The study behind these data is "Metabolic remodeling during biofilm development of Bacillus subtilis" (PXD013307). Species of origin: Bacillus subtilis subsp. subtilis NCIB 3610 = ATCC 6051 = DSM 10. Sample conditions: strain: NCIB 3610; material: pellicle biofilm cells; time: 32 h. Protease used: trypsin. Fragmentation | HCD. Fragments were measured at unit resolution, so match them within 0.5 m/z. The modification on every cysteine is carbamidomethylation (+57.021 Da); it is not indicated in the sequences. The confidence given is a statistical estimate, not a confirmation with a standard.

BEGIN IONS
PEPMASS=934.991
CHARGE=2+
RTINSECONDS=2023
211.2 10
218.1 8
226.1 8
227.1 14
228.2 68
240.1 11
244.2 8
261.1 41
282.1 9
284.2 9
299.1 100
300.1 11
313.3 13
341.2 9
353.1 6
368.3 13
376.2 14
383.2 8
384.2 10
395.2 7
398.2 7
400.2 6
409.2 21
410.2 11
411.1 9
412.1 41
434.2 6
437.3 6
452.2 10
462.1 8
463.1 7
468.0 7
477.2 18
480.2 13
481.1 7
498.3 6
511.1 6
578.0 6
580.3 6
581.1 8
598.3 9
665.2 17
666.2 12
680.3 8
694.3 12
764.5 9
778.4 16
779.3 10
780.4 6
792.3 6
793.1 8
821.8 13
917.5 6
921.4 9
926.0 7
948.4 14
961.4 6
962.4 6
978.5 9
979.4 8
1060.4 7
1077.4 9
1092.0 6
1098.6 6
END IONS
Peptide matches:
1. VQALVSGHEGILSTTDNK, probability 99%
Elemental formula: C79H133N23O29 | Calculated mass: 1867.9640 Da | Matched intensity: 56% | Cleavages seen: 12 of 17 | From protein: Alkaline phosphatase synthesis sensor protein PhoR (phoR, P23545) | Taxon: Bacillus subtilis | Precursor neutral mass: 1867.967 Da | Residues the ladder does not order: V1-Q2, V5-S6, G7-H8, S13-T14, N17-K18
Assignments: 211.2 is b2-NH3; 228.2 is b2; 261.1 is y2; 282.1 is b3-NH3; 299.1 is b3; 376.2 is y3; 384.2 is a4; 395.2 is b4-NH3; 412.1 is b4; 477.2 is y4; 580.3 is b6-H2O; 598.3 is b6; 665.2 is y6; 764.5 is a8; 778.4 is y7; 779.3 is y7 13C; 792.3 is b8; 921.4 is b9; 926.0 is parent-H2O²⁺; 948.4 is y9; 961.4 is b10-NH3; 978.5 is b10; 1060.4 is y10-NH3; 1077.4 is y10